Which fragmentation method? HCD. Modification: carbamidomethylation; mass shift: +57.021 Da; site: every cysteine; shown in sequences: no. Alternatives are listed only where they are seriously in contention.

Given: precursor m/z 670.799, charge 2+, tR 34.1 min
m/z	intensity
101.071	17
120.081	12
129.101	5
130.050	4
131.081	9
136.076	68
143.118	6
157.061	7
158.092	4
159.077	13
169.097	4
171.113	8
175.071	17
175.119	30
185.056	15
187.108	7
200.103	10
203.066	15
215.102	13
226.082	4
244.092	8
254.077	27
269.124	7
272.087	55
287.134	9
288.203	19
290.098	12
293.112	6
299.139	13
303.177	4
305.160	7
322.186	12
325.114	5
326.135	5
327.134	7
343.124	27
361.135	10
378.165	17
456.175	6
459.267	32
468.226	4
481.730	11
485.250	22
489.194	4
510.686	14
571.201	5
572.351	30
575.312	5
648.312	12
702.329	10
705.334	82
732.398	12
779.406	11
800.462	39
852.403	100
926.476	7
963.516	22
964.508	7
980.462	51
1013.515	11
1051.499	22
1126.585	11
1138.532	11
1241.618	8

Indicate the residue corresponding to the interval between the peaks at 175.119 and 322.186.
gap=147.067; residue=phenylalanine (F); residue mass=147.068

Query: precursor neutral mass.
1339.583 Da, calculated as (m/z − 1.00728) × 2.

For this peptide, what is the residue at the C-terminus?
Residue: arginine (R).

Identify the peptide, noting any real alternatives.
* DSSAQFGYYFR: 99%

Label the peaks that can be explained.
101.07 = immonium Q, 120.08 = immonium F, 131.08 = int SA-CO, 136.08 = immonium Y, 158.09 = y1-NH3+, 159.08 = int SA, 175.07 = a2+, 175.12 = y1+, 185.06 = b2-H2O+, 200.10 = int AQ, 203.07 = b2+, 269.12 = int SAQ-H2O, 272.09 = b3-H2O+, 287.13 = int SAQ, 290.10 = b3+, 299.14 = int YY-CO, 305.16 = y2-NH3+, 322.19 = y2+, 327.13 = int YY, 343.12 = b4-H2O+, 361.14 = b4+, 468.23 = y3-NH3+, 485.25 = y3+, 489.19 = b5+, 648.31 = y4+, 705.33 = y5+, 852.40 = y6+, 980.46 = y7+, 1051.50 = y8+, 1138.53 = y9+

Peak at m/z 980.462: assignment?
You are looking at y7+ at m/z 980.462, which corresponds to the last 7 residues (QFGYYFR), charge 1+.

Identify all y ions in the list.
y1, y2, y3, y4, y5, y6, y7, y8 and y9.

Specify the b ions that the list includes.
b2, b3, b4 and b5.